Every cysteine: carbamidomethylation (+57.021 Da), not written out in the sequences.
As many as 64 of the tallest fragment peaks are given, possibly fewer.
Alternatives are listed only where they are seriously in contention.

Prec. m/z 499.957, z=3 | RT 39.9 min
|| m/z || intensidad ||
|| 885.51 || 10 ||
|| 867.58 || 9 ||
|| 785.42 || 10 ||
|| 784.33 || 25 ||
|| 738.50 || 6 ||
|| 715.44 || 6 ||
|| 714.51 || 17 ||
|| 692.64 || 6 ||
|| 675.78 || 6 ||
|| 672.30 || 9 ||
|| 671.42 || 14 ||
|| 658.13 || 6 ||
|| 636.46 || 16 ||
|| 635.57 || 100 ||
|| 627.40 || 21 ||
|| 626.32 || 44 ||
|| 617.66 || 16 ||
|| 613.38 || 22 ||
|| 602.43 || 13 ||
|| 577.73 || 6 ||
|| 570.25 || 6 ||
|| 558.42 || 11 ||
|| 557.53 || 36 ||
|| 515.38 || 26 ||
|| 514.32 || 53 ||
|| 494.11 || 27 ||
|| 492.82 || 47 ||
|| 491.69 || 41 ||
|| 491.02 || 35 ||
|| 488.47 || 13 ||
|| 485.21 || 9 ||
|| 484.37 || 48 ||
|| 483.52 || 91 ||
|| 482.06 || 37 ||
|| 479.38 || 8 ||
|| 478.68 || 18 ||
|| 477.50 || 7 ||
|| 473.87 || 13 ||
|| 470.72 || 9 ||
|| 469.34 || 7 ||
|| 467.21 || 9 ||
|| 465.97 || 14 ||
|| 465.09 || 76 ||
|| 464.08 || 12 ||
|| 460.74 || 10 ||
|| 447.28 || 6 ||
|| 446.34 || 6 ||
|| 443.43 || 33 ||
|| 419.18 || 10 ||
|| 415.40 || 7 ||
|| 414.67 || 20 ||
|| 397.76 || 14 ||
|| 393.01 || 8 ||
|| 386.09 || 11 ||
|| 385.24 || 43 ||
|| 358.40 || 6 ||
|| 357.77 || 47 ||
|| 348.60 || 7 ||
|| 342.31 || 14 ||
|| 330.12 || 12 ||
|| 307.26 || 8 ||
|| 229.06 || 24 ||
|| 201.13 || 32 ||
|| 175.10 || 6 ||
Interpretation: DILESLITVEPLR
Conf.: 99%
Could also be: nothing close
Modifications: none
Formula: C67H116N16O22
Explained intensity: 45%
Bond coverage: 9 of 12
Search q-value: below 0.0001
Protein match: Helix-turn-helix transcriptional regulator (B2M23_18825, A0AAC9QXM9)
Protein's organism: Eubacterium limosum
Precursor neutral mass: 1496.849 Da
Peaks accounted for: y1 175.10 | a2 201.13 | b2 229.06 | y5++ 307.26 | b3 342.31 | y6++ 357.77 | y3 385.24 | y3 M+1 386.09 | b7++ 393.01 | b8++ 443.43 | y8++ 470.72 | b9++ 492.82 | prec-H2O+++ 494.11 | y4 514.32 | b10++ 557.53 | y5 613.38 | y11++ 635.57 | b6 671.42 | y6 714.51 | y6 M+1 715.44 | b7 784.33 | b7 M+1 785.42 | b8 885.51

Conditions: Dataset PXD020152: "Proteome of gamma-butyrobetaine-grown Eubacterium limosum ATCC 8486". Species sampled: Eubacterium limosum. The digest was prepared with trypsin. Source instrument: Orbitrap Fusion. Expect fragment mass errors of up to 0.5 m/z.